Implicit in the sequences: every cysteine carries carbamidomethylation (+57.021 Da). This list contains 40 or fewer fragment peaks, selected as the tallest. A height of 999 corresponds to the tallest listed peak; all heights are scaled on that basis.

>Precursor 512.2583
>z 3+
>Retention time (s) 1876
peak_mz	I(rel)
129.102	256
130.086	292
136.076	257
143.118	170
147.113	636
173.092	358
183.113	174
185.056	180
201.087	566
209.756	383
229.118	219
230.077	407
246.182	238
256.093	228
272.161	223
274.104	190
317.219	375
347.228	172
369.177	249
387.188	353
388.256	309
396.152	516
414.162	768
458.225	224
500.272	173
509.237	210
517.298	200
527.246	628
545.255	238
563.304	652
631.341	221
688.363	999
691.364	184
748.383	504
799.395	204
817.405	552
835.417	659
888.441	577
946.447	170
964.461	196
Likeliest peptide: LDSALAESGQSESLK
Assignment confidence: almost certain
Modified residues: none; Monoisotopic mass: 1533.7522 Da; Error: +0.5 ppm; Bond coverage: 10 of 14; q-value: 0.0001; Protein: Slr7024 protein (slr7024, Q6ZEH4); Position in protein: 455-469; Taxon: Synechocystis sp.; Precursor neutral mass: 1533.753 Da; Order taken from the database: L1-D2, S3-A4, S11-E12, S13-L14
Peak assignments:
129.102,y1-H2O
130.086,y1-NH3
147.113,y1
229.118,b2
256.093,int. DSA-H2O
272.161,int. SAL
274.104,int. DSA
347.228,y3
369.177,b4-H2O
387.188,b4
500.272,b5
563.304,y5
691.364,y6
748.383,y7
817.405,y8-H2O
835.417,y8
946.447,y9-H2O
964.461,y9

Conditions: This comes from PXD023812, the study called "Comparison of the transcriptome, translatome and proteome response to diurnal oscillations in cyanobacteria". In terms of species, the sample is from Synechocystis sp. PCC 6803 substr. GT-I. Recorded for this sample: strain: PCC 6803 substrain GT-I; material: cells; medium: BG-11; setting: turbidostat photobioreactor, artificial day-night light regime, 7% CO2. The proteins had been digested by trypsin. Mass spectrometer: Q Exactive HF. Fragmentation method: HCD.